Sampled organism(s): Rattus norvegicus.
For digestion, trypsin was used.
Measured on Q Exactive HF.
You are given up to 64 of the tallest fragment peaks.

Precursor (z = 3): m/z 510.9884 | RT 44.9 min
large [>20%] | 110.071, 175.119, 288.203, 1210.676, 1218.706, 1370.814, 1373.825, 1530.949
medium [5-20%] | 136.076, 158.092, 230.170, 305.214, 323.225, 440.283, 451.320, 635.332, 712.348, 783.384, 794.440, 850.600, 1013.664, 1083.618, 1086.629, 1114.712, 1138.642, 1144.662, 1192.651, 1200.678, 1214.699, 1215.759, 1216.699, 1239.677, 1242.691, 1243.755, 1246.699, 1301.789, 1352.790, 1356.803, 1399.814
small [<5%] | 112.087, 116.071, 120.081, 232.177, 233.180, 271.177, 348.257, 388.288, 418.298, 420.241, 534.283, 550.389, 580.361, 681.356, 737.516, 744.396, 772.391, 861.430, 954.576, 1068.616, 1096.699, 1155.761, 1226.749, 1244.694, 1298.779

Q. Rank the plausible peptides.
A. (tmtpro)-K(tmtpro)LYTELR
Confidence: 99%
Alternative assignments: -

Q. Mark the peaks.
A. {"y1": 175.119, "y2": 288.203, "y5": 681.356, "y6": 794.440, "b1": 737.516, "b2": 850.600, "b3": 1013.664, "b4": 1114.712, "b5": 1243.755, "y1-NH3": 158.092, "y2-NH3": 271.177, "b4-H2O": 1096.699, "a5": 1215.759, "parent": 1530.949, "immonium R-NH3": 112.087, "immonium Y": 136.076, "whole tag": 305.214}

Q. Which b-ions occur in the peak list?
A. b1, b2, b3, b4 and b5.

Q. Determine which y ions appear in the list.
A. y1, y2, y5 and y6.

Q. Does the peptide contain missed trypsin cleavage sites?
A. 1 skipped, after K1.